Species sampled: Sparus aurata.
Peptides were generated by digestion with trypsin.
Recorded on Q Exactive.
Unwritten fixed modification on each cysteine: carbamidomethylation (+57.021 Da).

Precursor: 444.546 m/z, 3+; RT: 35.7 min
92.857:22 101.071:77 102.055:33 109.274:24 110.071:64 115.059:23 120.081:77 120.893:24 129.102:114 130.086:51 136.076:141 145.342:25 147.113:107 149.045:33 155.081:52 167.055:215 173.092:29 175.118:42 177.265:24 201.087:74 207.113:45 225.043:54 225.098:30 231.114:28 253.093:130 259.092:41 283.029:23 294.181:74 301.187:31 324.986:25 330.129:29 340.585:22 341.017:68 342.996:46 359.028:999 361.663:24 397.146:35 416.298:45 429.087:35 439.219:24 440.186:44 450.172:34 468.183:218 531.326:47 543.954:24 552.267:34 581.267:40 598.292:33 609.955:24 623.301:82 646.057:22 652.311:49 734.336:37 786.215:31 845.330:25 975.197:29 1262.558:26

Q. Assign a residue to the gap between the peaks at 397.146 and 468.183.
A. The residue matching the gap of 71.037 is alanine (A), residue mass 71.037.

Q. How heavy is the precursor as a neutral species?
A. Using (m/z − 1.00728) × 3, the mass is 1330.616 Da.

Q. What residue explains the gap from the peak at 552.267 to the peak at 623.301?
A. The two peaks differ by 71.034; this matches alanine (A), residue mass 71.037.

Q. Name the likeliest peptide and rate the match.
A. DHSGALQAEEFK 99%

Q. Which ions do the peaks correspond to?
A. 101.071 = immonium Q | 102.055 = immonium E | 110.071 = immonium H | 120.081 = immonium F | 129.102 = y1-H2O | 130.086 = y1-NH3 | 147.113 = y1 | 225.098 = a2 | 253.093 = b2 | 294.181 = y2 | 330.129 = int AEE | 397.146 = b4 | 440.186 = a5 | 450.172 = b5-H2O | 468.183 = b5 | 552.267 = y4 | 581.267 = b6 | 623.301 = y5 | 734.336 = y6-NH3